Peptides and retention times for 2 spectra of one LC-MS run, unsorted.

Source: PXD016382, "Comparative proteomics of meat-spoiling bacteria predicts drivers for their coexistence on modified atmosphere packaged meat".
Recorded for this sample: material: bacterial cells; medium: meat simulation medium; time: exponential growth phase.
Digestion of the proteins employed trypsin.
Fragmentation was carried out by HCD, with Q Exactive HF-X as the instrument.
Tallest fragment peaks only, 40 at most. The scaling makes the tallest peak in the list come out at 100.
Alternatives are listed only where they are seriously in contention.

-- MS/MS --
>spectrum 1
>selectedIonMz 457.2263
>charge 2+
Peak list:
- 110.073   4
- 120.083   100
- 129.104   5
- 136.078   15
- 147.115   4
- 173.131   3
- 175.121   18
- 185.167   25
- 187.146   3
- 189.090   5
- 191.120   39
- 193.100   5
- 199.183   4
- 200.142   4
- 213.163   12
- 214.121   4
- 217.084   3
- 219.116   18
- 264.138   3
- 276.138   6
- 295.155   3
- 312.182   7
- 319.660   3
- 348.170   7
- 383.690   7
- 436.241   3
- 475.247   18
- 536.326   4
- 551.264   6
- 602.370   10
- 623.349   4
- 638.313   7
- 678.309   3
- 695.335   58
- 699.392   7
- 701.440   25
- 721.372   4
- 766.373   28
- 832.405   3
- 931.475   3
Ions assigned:
120.083: imm(F)
695.335: y5
191.120: a2
766.373: y6
175.121: y1
219.116: b2
475.247: y3
136.078: imm(Y)
312.182: y2
383.690: y6 2+
348.170: y5 2+
638.313: y4
276.138: b3
110.073: imm(H)
678.309: y5-NH3
295.155: y2-NH3
319.660: y4 2+
Top hit: FAGYYHR
Est. probability: 0.99
RT (min): 43.3

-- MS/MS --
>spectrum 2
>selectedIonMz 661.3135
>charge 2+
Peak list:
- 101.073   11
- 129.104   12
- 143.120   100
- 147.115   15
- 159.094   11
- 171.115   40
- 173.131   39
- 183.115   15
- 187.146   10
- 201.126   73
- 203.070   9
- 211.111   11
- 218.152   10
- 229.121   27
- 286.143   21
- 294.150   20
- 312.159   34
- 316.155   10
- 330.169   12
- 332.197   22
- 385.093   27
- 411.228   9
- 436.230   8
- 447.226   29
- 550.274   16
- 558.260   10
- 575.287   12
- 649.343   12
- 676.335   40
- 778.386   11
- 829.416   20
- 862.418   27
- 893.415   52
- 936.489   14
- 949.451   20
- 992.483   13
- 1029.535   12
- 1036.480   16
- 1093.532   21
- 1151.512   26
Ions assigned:
143.120: a2
201.126: y2-NH3
676.335: y6
171.115: b2
447.226: y4
229.121: int ID
862.418: y7
1151.512: y10
332.197: y3
286.143: b3
949.451: y8
1036.480: y9
147.115: y1
129.104: y1-H2O
575.287: y5
159.094: imm(W)
101.073: imm(Q)
316.155: int IDS
558.260: y5-NH3
218.152: y2
203.070: int DS
Top hit: GIDSSWTQN[+0.9840]NAK
Est. probability: 0.90
Runners-up: GIDSSWTQNN[+0.9840]AK (prob. 0.10)
The doubt is over which residue is modified.
RT (min): 35.6